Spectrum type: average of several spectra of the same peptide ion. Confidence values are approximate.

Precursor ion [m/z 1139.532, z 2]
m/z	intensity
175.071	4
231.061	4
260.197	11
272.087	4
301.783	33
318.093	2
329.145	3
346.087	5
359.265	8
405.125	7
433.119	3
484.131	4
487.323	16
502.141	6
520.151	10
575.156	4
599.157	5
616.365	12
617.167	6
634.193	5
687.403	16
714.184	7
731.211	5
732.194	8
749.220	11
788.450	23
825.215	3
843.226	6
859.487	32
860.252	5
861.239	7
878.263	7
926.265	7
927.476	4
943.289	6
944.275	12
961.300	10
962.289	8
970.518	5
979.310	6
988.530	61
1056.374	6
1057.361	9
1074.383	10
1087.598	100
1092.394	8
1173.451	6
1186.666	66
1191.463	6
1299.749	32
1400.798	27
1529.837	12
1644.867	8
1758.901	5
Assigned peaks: 175.07 b2; 231.06 int. DD; 260.20 y2; 272.09 b3-H2O; 318.09 int. SDD; 329.15 int. AEQ; 346.09 int. DDD; 359.27 y3; 405.13 b4; 433.12 int. SDDD; 487.32 y4; 502.14 b5-H2O; 520.15 b5; 616.37 y5; 617.17 b6-NH3; 634.19 b6; 687.40 y6; 731.21 b7-H2O; 732.19 b7-NH3; 749.22 b7; 788.45 y7; 859.49 y8; 860.25 b8-H2O; 861.24 b8-NH3; 878.26 b8; 961.30 b9-H2O; 962.29 b9-NH3; 970.52 y9-H2O; 979.31 b9; 988.53 y9; 1074.38 b10-H2O; 1087.60 y10; 1092.39 b10; 1173.45 b11-H2O; 1186.67 y11; 1191.46 b11; 1299.75 y12; 1400.80 y13; 1529.84 y14; 1644.87 y15; 1758.90 y16
Interpretation: SSDDDNDETLVVEATAEQVLK - high
PTMs: none
Formula: C93H152N24O42
Calculated monoisotopic mass: 2277.0496 Da

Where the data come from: Sampled organism(s): Escherichia coli. MS/MS fragmentation: HCD.